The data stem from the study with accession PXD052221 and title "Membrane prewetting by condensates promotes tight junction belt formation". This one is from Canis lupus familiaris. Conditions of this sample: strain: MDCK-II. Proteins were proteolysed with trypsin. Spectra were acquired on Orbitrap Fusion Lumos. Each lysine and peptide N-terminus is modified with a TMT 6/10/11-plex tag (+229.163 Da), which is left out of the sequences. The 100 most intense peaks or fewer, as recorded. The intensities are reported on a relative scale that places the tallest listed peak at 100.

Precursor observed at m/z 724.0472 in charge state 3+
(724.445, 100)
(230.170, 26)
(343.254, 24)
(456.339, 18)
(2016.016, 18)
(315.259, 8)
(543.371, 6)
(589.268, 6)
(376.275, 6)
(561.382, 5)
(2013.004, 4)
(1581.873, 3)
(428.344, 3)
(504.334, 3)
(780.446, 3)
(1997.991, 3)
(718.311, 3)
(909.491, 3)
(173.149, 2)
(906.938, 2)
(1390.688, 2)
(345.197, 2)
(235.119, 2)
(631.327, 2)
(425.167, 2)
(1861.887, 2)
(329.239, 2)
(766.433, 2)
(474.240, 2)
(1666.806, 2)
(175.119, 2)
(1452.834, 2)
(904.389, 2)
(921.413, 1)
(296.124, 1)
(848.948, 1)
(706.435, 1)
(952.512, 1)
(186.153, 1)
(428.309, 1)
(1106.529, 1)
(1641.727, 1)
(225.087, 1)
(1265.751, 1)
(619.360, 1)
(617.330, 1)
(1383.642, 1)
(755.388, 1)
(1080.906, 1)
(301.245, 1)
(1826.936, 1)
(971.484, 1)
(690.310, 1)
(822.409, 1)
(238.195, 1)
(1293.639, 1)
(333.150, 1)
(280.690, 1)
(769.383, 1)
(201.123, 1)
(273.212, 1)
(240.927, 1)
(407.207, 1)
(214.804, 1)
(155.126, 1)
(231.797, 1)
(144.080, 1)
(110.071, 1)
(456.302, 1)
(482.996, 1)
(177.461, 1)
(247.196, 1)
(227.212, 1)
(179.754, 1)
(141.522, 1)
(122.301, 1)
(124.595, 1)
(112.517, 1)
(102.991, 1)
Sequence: DEDEWKEFEQK
Chance of being right: 99%
Alternative assignments: -
Chemical formula: C89[13C]12H151N18[15N]3O31
Monoisotopic mass: 2169.1198 Da
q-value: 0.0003
From protein: CDV3 homolog (CDV3, A0A8C0Z4G4)
Protein positions: 81-91
Precursor neutral mass: 2169.120 Da
Residues the ladder does not order: none
Assignments: 230.170 -> whole tag, 345.197 -> b1, 376.275 -> y1, 474.240 -> b2, 504.334 -> y2, 589.268 -> b3, 631.327 -> b6²⁺, 690.310 -> a4, 718.311 -> b4, 769.383 -> b8²⁺, 780.446 -> y4, 848.948 -> y9²⁺, 904.389 -> b5, 909.491 -> y5, 1390.688 -> b7, 1452.834 -> y7, 1581.873 -> y8, 1666.806 -> b9